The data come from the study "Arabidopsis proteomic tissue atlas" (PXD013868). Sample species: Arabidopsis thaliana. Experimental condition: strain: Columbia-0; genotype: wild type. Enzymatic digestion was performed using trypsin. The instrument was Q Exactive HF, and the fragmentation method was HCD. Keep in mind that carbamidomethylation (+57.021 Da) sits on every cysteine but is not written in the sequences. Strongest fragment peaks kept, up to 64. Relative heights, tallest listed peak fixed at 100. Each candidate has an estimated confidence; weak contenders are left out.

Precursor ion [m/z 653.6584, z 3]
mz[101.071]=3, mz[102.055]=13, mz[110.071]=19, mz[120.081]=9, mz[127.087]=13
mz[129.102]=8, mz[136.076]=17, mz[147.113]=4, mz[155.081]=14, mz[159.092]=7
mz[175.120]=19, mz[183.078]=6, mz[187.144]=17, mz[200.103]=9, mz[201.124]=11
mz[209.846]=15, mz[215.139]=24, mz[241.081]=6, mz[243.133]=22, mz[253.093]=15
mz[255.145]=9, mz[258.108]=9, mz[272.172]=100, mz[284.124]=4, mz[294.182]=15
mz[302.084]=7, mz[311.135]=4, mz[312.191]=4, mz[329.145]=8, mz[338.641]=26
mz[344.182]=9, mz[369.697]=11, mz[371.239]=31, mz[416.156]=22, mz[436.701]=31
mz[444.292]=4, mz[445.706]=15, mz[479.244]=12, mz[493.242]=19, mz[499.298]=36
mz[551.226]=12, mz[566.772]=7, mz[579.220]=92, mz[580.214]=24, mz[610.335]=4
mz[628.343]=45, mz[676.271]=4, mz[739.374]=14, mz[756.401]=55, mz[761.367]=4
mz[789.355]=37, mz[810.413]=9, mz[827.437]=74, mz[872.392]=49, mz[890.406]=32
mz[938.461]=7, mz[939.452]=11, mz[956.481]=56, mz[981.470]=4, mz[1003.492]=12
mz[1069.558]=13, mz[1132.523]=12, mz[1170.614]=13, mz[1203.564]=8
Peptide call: HDYYPLTLEAQEQVPR (almost certain)
Modified residues: none
Monoisotopic mass: 1957.9534 Da
Backbone bonds with an ion: 14 of 15
Residues whose order the peaks leave open: H1-D2
Peak annotations: 101.071 is imm(Q); 102.055 is imm(E); 110.071 is imm(H); 136.076 is imm(Y); 175.120 is y(1)+; 187.144 is int(LT-CO); 200.103 is int(AQ); 215.139 is int(LT); 243.133 is int(LE); 253.093 is b(2)+; 255.145 is y(2)-NH3+; 258.108 is int(QE); 272.172 is y(2)+; 294.182 is int(PLT-H2O); 311.135 is int(EAQ-H2O); 312.191 is int(PLT); 329.145 is int(EAQ); 338.641 is b(5)++; 344.182 is int(TLE); 369.697 is y(6)-H2O++; 371.239 is y(3)+; 416.156 is b(3)+; 436.701 is b(7)-H2O++; 445.706 is b(7)++; 493.242 is b(8)-H2O++; 499.298 is y(4)+; 551.226 is a(4)+; 566.772 is b(9)++; 579.220 is b(4)+; 610.335 is y(5)-H2O+; 628.343 is y(5)+; 676.271 is b(5)+; 739.374 is y(6)-NH3+; 756.401 is y(6)+; 761.367 is a(6)+; 789.355 is b(6)+; 810.413 is y(7)-NH3+; 827.437 is y(7)+; 872.392 is b(7)-H2O+; 890.406 is b(7)+; 938.461 is y(8)-H2O+; 939.452 is y(8)-NH3+; 956.481 is y(8)+; 1003.492 is b(8)+; 1069.558 is y(9)+; 1132.523 is b(9)+; 1170.614 is y(10)+; 1203.564 is b(10)+